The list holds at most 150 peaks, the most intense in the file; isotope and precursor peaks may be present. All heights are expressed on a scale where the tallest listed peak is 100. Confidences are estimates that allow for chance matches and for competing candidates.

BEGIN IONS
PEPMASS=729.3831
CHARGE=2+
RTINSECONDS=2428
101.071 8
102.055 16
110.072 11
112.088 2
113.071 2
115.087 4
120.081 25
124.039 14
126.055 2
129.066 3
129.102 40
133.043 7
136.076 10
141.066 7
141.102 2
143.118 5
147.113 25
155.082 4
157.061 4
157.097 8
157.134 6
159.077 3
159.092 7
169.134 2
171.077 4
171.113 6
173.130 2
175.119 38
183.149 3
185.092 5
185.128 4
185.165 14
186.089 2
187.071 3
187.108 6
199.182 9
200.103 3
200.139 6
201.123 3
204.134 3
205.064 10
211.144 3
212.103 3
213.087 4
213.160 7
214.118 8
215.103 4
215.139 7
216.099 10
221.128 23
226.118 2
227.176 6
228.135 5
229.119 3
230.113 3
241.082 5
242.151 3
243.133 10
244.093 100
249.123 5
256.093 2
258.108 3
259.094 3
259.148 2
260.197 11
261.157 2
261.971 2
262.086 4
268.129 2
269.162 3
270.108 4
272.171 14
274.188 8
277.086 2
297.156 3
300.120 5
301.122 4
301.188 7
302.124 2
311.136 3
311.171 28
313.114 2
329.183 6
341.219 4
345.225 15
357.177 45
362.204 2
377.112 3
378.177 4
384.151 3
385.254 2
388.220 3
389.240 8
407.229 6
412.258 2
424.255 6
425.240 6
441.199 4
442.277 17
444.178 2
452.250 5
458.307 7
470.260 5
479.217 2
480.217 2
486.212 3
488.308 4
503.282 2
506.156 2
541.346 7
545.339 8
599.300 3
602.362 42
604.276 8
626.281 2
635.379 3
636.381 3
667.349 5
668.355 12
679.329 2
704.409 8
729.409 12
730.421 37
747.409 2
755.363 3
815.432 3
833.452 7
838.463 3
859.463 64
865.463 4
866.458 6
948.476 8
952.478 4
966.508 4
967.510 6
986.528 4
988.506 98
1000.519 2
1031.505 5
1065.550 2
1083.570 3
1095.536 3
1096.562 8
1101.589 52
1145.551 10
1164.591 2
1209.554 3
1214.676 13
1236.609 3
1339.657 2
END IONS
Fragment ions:
- y1, 175.119
- y2, 274.188
- y3, 345.225
- y4, 458.307
- y5, 545.339
- y6, 602.362
- y8, 859.463
- y9, 988.506
- y10, 1101.589
- y11, 1214.676
- b2, 244.093
- b3, 357.177
- b4, 470.260
- b5, 599.300
- y10-H2O, 1083.570
- b4-H2O, 452.250
- b10-H2O, 1095.536
- a1, 102.055
- a2, 216.099
- a3, 329.183
- int. AV-CO, 143.118
- int. IA-CO, 157.134
- int. AV, 171.113
- int. SI-CO, 173.130
- int. IA, 185.128
- int. QG, 186.089
- int. LL-CO, 199.182
- int. NL-CO, 200.139
- int. SI, 201.123
- int. LE-CO, 215.139
- int. LL, 227.176
- int. NL, 228.135
- int. EQ-CO, 230.113
- int. EE-H2O, 241.082
- int. LE, 243.133
- int. EQ, 258.108
- int. EE, 259.094
- int. NLL, 341.219
- imm Q, 101.071
- imm R-NH3, 112.088
Peptide: ENLLEEQGSIAVR
Chance of being right: 0.99
Precursor error: -0.4 ppm
Likely also present: TFNM(ox)DEYVGLPR/2 at m/z 729.34, with b2 249.123, y2 272.171, y3 385.254, y4 442.277, y5 541.346, y6 704.409, y7 833.452, y8 948.476, y10 1209.554

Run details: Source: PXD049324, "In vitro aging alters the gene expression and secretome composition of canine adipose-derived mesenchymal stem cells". Derived from Canis lupus familiaris. Cleaved with trypsin. Analysis was carried out on Q Exactive Plus.